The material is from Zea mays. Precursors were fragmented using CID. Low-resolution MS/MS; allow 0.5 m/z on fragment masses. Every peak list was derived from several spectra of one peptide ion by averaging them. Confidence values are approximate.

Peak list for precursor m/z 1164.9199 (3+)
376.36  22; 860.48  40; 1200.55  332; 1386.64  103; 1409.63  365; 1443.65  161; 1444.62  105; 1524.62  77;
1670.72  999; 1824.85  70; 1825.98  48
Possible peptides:
#1 [TMT6plex]-DTNWPLGWPIGGFPGPQGPYYC[Carbamidomethyl]GIGAEK[TMT6plex]: 90%
Calculated mass: 3491.7378 Da | Matched intensity: 84% | Bonds covered: 7 of 27 | Residues the ladder does not order: D1-T2, N3-I10, G11-F13, P14-G15, P16-Q17, P19-E27
Fragment ions: y1+ 376.36, y10+ 1386.64, b10+ 1409.63, y11+ 1443.65, y11+ M+1 1444.62, y26++ 1524.62, b13+ 1670.72, b15+ 1824.85, b15+ M+1 1825.98